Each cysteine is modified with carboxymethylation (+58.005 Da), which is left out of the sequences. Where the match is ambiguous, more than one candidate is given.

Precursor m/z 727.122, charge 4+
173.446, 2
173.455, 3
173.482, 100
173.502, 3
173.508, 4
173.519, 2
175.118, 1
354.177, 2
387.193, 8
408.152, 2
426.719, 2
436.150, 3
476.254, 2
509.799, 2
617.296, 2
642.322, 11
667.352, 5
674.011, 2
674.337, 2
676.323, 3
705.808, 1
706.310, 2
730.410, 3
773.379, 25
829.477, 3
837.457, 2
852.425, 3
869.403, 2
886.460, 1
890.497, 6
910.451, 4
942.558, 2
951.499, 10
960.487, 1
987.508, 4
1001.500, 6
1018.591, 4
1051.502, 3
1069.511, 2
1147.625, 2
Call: DAQGRPQVVPVKGDENEVTIPGLESDR
Match confidence: 0.90
Elemental formula: C122H201N37O45
Monoisotopic mass: 2904.4577 Da
Explained intensity: 29%
Cleavages seen: 9 of 26
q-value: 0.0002
Order not shown by the fragments: D1-V8, P10-V11, K12-E17, G22-D26
Ions assigned: 773.379 -> y7 | 951.499 -> b9 | 387.193 -> y7++ | 1001.500 -> b19-H2O++ | 910.451 -> b17++ | 987.508 -> y9 | 852.425 -> b8 | 676.323 -> y6 | 476.254 -> b9++ | 426.719 -> b8++ | 674.011 -> b19+++ | 1147.625 -> b11 | 175.118 -> y1 | 886.460 -> y8

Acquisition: Organism of origin: Sus scrofa. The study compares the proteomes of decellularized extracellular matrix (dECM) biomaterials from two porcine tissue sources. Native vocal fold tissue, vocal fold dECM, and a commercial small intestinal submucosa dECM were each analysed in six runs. Sample details: material: small intestinal submucosa; treatment: decellularized (commercial). Proteolysis was carried out with trypsin. Instrument of acquisition: Orbitrap Fusion.